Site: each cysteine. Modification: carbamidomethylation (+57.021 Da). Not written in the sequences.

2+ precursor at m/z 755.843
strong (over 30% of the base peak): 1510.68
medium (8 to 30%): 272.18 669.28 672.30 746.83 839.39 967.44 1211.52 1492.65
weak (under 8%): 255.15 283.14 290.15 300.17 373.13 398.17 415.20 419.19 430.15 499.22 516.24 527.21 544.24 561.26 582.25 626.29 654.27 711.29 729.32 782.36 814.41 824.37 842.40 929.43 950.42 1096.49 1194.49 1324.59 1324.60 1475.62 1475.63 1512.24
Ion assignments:
272.18	a2
290.15	y2
300.17	b2
373.13	int DEQ
415.20	b3
419.19	y3
430.15	int DEQG
516.24	a4
544.24	b4
582.25	y4
669.28	y5
672.30	b5
729.32	b6
746.83	p-18^2+
782.36	y6
814.41	a7
839.39	y7
842.40	b7
929.43	b8
950.42	y8-17
967.44	y8
1096.49	y9
1194.49	y10-17
1211.52	y10
1324.60	y11
1510.68	p
Hits: {"WLDEQGISYEDR": "very strong"}
PTMs: none; Calculated monoisotopic mass: 1509.6736 Da; Protein match: Arsenate reductase and related (Amuc_0237, B2UMD1); Position in protein: 20-31; Organism: Akkermansia muciniphila; Precursor neutral mass: 1509.671 Da

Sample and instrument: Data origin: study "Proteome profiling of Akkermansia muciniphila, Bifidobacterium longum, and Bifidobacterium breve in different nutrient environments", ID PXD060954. The sample material stems from Akkermansia muciniphila ATCC BAA-835. The sample: strain: ATCC BAA-835; treatment: monoculture; medium: BHI base medium; material: cell pellet; time: 24 h. Protease used: trypsin. The instrument in this experiment was timsTOF Pro.